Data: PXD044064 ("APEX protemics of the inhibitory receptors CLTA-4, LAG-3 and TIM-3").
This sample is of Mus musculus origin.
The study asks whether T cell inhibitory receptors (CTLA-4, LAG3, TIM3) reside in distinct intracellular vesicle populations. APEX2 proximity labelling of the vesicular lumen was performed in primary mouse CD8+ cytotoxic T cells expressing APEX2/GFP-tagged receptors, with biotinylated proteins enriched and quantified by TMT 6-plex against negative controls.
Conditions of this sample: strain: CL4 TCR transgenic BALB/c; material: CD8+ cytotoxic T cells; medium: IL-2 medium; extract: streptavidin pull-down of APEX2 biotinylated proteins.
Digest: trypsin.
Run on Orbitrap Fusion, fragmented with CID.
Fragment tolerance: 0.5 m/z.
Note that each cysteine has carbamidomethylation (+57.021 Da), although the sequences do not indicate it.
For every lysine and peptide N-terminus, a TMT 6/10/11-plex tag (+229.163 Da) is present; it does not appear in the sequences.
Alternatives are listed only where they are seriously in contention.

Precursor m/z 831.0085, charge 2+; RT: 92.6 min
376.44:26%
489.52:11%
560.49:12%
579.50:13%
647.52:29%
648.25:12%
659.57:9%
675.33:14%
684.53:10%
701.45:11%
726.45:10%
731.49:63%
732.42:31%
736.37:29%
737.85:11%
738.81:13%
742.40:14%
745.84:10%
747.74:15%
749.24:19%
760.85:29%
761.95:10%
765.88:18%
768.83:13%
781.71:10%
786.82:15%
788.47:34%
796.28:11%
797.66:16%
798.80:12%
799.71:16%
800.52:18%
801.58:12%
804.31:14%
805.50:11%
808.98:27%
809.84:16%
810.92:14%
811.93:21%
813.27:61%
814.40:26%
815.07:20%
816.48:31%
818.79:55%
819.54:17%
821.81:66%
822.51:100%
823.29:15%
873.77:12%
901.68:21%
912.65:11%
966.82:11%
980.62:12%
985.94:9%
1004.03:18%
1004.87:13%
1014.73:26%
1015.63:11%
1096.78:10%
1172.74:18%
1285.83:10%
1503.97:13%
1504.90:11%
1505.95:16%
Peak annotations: 376.44 [y(1) +K] | 489.52 [y(2) +L] | 647.52 [y(4) +GT] | 873.77 [y(6) +LL] | 788.47 [b(5)] | 901.68 [b(6) +L] | 1014.73 [b(7) +L] | 1172.74 [b(9) +GT] | 1285.83 [b(10) +L] | 821.81 [p-H2O²⁺] | 1015.63 [b(7) iso1]
Peptide: SSQQQLLGTLK (good, 95%)
Modifications: only the fixed ones
Chemical formula: C67[13C]8H131N17[15N]2O22
Mass error: +6.0 ppm
Intensity explained: 20%
Backbone bonds with an ion: 5 of 10
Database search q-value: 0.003
Species: Mus musculus
Precursor neutral mass: 1660.002 Da
Residues whose order the peaks leave open: S1-Q5, G8-T9